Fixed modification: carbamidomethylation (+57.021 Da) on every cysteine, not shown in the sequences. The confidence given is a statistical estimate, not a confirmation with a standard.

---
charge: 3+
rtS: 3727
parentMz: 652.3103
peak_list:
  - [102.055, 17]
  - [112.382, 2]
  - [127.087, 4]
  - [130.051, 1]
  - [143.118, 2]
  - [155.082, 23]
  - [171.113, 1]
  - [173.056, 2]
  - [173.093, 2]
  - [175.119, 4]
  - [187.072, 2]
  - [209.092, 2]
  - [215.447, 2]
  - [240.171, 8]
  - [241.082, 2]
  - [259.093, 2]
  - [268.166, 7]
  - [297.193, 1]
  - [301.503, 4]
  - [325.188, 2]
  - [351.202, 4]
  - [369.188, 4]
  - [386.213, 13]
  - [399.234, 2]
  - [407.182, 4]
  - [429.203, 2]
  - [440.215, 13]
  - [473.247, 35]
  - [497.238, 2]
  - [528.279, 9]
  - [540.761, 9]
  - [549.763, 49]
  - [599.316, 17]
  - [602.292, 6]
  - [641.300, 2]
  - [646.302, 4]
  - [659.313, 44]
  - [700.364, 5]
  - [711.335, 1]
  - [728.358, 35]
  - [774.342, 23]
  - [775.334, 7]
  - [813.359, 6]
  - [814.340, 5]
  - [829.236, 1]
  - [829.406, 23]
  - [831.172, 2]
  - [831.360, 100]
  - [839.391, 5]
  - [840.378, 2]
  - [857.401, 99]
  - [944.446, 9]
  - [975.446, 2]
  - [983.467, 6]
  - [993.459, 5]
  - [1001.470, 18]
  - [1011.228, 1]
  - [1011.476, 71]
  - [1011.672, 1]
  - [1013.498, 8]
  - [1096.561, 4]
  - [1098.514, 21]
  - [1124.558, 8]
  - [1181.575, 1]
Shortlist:
1) RLEEAEEPGLGDGESPNR - 99%
Modifications: none
Molecular formula: C79H127N25O33
Explained intensity: 93%
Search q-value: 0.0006
Precursor neutral mass: 1953.909 Da
Residues the ladder does not order: R1-E3, P16-N17
Peak labels: 102.055 (Imm-E) | 127.087 (b2-NH3(2+)) | 143.118 (GL-CO internal) | 155.082 (PG internal) | 171.113 (GL internal) | 173.056 (GD internal) | 175.119 (y1) | 187.072 (GE internal) | 241.082 (EE-H2O internal) | 259.093 (EE internal) | 268.166 (PGL internal) | 325.188 (PGLG internal) | 369.188 (y3-NH3) | 386.213 (y3) | 399.234 (b3) | 407.182 (y8-H2O(2+)) | 429.203 (b7(2+)) | 440.215 (PGLGD internal) | 473.247 (y4) | 497.238 (b9-H2O(2+)) | 528.279 (b4) | 540.761 (y11-H2O(2+)) | 549.763 (y11(2+)) | 599.316 (b5) | 602.292 (y5) | 641.300 (y6-H2O) | 646.302 (prec-H2O(3+)) | 659.313 (y6) | 700.364 (a6) | 711.335 (b6-NH3) | 728.358 (b6) | 774.342 (y7) | 813.359 (y8-H2O) | 814.340 (y8-NH3) | 829.406 (a7) | 831.360 (y8) | 839.391 (b7-H2O) | 840.378 (b7-NH3) | 857.401 (b7) | 944.446 (y9) | 993.459 (b9-H2O) | 1001.470 (y10) | 1011.476 (b9) | 1096.561 (a10) | 1098.514 (y11) | 1124.558 (b10) | 1181.575 (b11)

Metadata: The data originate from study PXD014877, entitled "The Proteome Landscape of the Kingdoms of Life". The sample: organism: Gallus gallus; fraction: high-pH fraction 7. The digest was prepared with trypsin. Fragmentation: HCD; instrument: Q Exactive.